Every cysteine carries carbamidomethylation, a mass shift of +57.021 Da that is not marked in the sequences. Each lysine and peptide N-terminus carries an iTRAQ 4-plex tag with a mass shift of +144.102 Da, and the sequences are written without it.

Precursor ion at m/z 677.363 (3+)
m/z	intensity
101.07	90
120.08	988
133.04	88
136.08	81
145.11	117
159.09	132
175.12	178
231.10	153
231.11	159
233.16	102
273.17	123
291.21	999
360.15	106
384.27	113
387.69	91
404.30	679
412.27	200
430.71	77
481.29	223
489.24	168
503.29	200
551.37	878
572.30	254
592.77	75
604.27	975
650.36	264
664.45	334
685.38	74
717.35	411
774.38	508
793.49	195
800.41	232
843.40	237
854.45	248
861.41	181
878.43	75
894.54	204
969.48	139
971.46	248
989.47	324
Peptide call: QSEDLGSQFTEIFIK
How sure: 99%
Elemental formula: C86[13C]6H144N20[15N]2O29
Calculated mass: 2029.0612 Da
Intensity explained: 72%
Bonds covered: 13 of 14
From protein: General vesicular transport factor p115 (Uso1, Q9Z1Z0)
Protein's organism: Mus musculus
Order taken from the database: S2-E3
Identified fragments: 101.07 (imm Q), 120.08 (imm F), 145.11 (tag ion), 231.10 (TE internal), 273.17 (b1), 291.21 (y1), 404.30 (y2), 489.24 (b3), 551.37 (y3), 604.27 (b4), 664.45 (y4), 717.35 (b5), 774.38 (b6), 793.49 (y5), 843.40 (b7-18), 861.41 (b7), 894.54 (y6), 971.46 (b8-18), 989.47 (b8)

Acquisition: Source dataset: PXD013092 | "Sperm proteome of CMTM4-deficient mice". Sample: Mus musculus. enzyme=trypsin. Instrument for these spectra: Q Exactive.